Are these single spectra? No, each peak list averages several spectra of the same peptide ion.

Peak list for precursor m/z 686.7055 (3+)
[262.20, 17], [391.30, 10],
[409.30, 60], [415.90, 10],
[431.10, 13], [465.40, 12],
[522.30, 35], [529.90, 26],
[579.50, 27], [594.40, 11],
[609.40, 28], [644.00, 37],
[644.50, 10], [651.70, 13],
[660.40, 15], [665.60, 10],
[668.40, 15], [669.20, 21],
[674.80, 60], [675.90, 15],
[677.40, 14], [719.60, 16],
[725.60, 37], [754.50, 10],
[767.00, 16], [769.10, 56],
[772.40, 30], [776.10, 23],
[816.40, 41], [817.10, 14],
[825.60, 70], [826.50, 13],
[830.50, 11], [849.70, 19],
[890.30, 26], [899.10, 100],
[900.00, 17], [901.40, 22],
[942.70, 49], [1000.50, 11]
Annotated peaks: y2 at 262.20; y3 at 409.30; y4 at 522.30; y5 at 609.40; y6 at 772.40; y7 at 901.40; y8 at 1000.50; b9 at 830.50; b9^2+ at 415.90; b10^2+ at 465.40; b11^2+ at 529.90; b12^2+ at 579.50; b13^2+ at 644.00; b14^2+ at 725.60; b15^2+ at 769.10; b16^2+ at 825.60; b17^2+ at 899.10; b18^2+ at 942.70; y3-H2O at 391.30; y6-H2O at 754.50; a7 at 660.40; y16^2+ or b17-H2O^2+ at 890.30
Assignment: AHAVVPIAAVEVEYSLFSR
Estimated confidence: very strong, 99%
PTMs: none; Molecular formula: C95H148N24O27; Theoretical neutral mass: 2057.0946 Da; Bond coverage: 10 of 18; Order taken from the database: A1-A9

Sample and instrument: organism=Schizosaccharomyces pombe. Fragment ions were generated by CID. Fragment masses are of low resolution, good to about 0.5 m/z.